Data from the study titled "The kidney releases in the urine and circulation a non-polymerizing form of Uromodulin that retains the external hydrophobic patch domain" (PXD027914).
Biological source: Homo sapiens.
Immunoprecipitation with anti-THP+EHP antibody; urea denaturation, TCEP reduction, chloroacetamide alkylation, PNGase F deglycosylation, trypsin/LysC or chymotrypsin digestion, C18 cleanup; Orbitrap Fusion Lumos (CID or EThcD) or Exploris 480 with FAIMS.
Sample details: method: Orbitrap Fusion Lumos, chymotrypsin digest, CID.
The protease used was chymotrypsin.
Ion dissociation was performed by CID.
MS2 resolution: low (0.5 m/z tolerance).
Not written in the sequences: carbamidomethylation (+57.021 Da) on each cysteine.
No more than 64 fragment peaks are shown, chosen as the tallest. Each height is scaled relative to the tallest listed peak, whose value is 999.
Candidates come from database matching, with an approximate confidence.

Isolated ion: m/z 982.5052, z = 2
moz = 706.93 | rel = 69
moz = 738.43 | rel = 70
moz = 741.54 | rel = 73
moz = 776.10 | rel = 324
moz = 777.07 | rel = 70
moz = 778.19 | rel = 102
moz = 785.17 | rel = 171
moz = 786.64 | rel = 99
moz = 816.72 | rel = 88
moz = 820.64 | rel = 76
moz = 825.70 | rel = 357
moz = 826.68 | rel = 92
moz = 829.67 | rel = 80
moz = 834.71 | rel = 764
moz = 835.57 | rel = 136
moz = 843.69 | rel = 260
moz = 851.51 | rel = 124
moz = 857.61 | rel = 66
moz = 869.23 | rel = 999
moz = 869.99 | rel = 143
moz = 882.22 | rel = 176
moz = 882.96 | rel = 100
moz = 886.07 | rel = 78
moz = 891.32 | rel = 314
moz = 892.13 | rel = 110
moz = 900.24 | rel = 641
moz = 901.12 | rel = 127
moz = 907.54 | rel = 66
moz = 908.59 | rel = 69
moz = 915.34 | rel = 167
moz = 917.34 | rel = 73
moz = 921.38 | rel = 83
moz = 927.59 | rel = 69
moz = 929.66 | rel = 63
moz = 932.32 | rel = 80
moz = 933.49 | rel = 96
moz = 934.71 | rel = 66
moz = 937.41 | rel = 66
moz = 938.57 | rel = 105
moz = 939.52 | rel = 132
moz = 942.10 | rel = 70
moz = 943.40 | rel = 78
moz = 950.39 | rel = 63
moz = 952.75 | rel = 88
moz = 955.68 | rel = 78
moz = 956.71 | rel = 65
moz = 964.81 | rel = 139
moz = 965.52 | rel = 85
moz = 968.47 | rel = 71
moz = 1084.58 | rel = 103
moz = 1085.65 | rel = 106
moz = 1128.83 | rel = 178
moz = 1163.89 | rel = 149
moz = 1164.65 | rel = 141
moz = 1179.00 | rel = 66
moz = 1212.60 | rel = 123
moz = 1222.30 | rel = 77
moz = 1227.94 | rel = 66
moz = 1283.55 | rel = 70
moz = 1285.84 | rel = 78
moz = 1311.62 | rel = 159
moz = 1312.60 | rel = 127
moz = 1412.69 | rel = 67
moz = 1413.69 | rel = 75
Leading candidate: NIPVKWTEDN[Deamidated]ITSSVLF
Assignment confidence: fairly high
PTMs: deamidation on N10
Backbone bonds with an ion: 6 of 16
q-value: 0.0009
Species: Homo sapiens
Measured neutral mass: 1962.996 Da
Order taken from the database: N1-I2, V4-W6, T7-E8, D9-I11, T12-L16
Ions assigned: 738.43 = b6, 820.64 = y14 2+, 869.23 = y15 2+, 900.24 = b16 2+, 950.39 = b8-H2O, 968.47 = b8, 1311.62 = b11, 1312.60 = b11 M+1